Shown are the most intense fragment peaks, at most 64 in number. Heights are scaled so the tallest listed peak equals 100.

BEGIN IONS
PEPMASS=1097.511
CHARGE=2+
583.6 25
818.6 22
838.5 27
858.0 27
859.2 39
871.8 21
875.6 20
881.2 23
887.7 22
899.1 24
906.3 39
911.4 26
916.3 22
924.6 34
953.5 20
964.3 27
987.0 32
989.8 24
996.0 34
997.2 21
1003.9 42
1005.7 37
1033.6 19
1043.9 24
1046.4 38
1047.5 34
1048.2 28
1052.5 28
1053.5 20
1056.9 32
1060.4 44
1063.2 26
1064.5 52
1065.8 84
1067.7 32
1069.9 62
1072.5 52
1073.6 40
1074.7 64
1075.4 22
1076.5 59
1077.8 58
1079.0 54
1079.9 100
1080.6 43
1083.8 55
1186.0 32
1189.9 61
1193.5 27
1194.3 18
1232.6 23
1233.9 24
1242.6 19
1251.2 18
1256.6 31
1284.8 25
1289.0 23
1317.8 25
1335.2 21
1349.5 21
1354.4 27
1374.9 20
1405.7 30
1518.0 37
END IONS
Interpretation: MPEGFDTQVGEQGTQLSGGQK [0.90]
Mods: none
Chemical formula: C91H144N26O35S
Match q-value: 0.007
Peak labels: [(818.6, "y8"), (875.6, "y9"), (1003.9, "y10"), (1189.9, "y12"), (1289.0, "y13"), (1518.0, "y15"), (1005.7, "b9")]

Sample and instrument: The analysed material came from Selaginella moellendorffii. Recorded for this sample: run type: fraction series; material: green tissue; extract: native protein extract, size exclusion chromatography; fraction: SEC fraction 05. The protein sample was treated with trypsin for digestion. Instrument for these spectra: Orbitrap Fusion Lumos. Fragment tolerance: 0.5 m/z.